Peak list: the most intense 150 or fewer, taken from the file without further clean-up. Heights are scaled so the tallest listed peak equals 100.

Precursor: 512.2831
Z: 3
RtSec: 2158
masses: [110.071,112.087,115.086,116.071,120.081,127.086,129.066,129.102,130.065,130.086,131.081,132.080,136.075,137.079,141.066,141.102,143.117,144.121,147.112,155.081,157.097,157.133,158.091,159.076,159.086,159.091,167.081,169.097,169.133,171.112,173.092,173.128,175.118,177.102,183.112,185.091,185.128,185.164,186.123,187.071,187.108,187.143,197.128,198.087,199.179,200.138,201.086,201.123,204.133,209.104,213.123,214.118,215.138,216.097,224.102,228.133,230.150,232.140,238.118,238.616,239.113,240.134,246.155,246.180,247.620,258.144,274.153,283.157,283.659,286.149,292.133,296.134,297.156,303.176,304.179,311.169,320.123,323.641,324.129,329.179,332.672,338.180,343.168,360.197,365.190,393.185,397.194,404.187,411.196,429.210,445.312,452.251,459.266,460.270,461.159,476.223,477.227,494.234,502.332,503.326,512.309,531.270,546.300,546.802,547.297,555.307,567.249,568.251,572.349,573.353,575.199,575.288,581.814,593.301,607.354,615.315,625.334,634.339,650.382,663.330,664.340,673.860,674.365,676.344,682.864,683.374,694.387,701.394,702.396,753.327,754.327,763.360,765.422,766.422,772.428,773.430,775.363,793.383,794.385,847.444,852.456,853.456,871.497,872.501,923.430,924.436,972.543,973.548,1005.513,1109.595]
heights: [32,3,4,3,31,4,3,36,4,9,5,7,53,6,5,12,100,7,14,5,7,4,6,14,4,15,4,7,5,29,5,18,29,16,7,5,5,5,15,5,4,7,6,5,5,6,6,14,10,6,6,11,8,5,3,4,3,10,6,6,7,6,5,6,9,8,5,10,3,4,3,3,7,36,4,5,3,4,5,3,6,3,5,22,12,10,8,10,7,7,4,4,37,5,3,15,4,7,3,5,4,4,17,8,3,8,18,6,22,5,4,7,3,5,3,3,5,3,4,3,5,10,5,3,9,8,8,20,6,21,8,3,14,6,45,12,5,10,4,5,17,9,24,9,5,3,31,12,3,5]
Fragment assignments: 143.117: a2, 772.428: y7, 459.266: y4, 110.071: imm H, 972.543: y9, 175.118: y1, 171.112: b2, 871.497: y8, 360.197: y3, 572.349: y5, 701.394: y6, 546.300: y10-H2O++, 973.548: y9 13C, 773.430: y7 13C, 393.185: int. PSAH, 673.860: y13-H2O++, 872.501: y8 13C, 682.864: y13++, 546.802: y10-H2O++ 13C, 555.307: y10++, 144.121: a2 13C, 494.234: int. PSAHT, 158.091: y1-NH3, 702.396: y6 13C, 332.672: b7++, 664.340: b7, 343.168: y3-NH3, 460.270: y4 13C, 625.334: y12-H2O++, 573.353: y5 13C, 674.365: y13-H2O++ 13C, 1109.595: y10, 593.301: int. PSAHTV, 246.155: y2, 112.087: imm R-NH3, 296.134: int. SAH, 581.814: y11-H2O++, 634.339: y12++, 338.180: int. HTV
Ranked matches:
1. VAPSAHTVAEIVNAR, high, 99%
Modified residues: none

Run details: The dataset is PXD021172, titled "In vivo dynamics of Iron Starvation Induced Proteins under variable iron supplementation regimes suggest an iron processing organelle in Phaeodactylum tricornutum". Organism(s): Phaeodactylum tricornutum. Experimental condition: material: cells. The digesting enzyme was trypsin. MS used: Q Exactive Plus.